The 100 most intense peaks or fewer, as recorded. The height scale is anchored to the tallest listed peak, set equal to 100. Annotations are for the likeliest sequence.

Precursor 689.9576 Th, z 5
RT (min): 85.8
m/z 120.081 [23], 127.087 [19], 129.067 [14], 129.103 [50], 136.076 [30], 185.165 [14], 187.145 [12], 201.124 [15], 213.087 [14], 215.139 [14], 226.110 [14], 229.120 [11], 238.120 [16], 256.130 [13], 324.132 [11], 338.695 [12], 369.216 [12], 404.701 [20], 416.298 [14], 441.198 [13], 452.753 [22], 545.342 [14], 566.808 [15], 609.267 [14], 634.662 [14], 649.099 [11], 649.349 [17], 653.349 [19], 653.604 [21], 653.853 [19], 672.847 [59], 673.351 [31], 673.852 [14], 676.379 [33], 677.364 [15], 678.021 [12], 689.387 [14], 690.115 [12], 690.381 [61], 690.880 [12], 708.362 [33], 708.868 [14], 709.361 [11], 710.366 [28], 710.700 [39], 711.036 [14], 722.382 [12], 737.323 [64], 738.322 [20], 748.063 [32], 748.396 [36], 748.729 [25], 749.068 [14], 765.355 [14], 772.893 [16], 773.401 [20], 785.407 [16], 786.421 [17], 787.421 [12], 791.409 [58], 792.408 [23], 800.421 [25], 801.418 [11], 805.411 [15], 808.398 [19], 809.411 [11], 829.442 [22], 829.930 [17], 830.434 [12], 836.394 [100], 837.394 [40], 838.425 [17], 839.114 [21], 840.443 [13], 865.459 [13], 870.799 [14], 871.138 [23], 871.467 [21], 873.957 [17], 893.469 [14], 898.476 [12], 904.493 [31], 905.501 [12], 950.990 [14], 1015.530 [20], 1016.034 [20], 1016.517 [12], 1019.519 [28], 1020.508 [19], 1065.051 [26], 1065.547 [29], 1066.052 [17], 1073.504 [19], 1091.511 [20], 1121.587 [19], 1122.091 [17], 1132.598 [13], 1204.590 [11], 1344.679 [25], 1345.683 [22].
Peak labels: 129.067 = b2 | 129.103 = y1-18 | 187.145 = internal-TI-28 | 201.124 = internal-VE-28 | 213.087 = internal-PD | 215.139 = internal-TI | 229.120 = internal-VE | 238.120 = internal-PGT-18 | 256.130 = internal-PGT | 324.132 = internal-GEH | 338.695 = y5(2+) | 369.216 = internal-PGTI | 416.298 = y3 | 441.198 = internal-PDLD | 452.753 = y7(2+) | 545.342 = y4 | 566.808 = y9(2+) | 634.662 = b19(3+) | 672.847 = y11(2+) | 673.351 = y11(2+) iso1 | 673.852 = y11(2+) iso2 | 676.379 = y5 | 708.362 = y12(2+) | 708.868 = y12(2+) iso1 | 710.366 = y18(3+) | 710.700 = y18(3+) iso1 | 711.036 = y18(3+) iso2 | 737.323 = b8 | 738.322 = b8 iso1 | 748.063 = y19(3+) | 748.396 = y19(3+) iso1 | 748.729 = y19(3+) iso2 | 749.068 = y19(3+) iso3 | 772.893 = y13(2+) | 773.401 = b16(2+) | 791.409 = y6 | 792.408 = y6 iso1 | 808.398 = a9 | 829.442 = y14(2+) | 836.394 = b9 | 837.394 = b9 iso1 | 870.799 = y23(3+) | 871.138 = y23(3+) iso1 | 871.467 = y23(3+) iso2 | 893.469 = y15(2+) | 904.493 = y7 | 905.501 = y7 iso1 | 950.990 = y16(2+) | 1015.530 = y17(2+) | 1016.034 = y17(2+) iso1 | 1019.519 = y8 | 1065.051 = y18(2+) | 1065.547 = y18(2+) iso1 | 1066.052 = y18(2+) iso2 | 1073.504 = b12-18 | 1091.511 = b12 | 1121.587 = y19(2+) | 1122.091 = y19(2+) iso1 | 1132.598 = y9 | 1204.590 = b13 | 1344.679 = y11 | 1345.683 = y11 iso1
Peptide matches:
1) AGVGEHADVPGTIIVEDKLEAPDLDLDMELRK (secure)
Modified residues: none
Theoretical neutral mass: 3444.7447 Da
Intensity explained: 69%
Backbone bonds with an ion: 20 of 31
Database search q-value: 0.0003
Protein match: Titin (TTN, A0ABM5EUM0)
Taxon: Pogona vitticeps

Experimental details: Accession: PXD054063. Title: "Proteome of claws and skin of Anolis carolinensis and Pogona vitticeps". The study covers Anolis carolinensis and Pogona vitticeps. Sample details: material: back skin. The peptides come from proteins digested with trypsin. Instrument: Orbitrap Exploris 480 (fragmentation by HCD).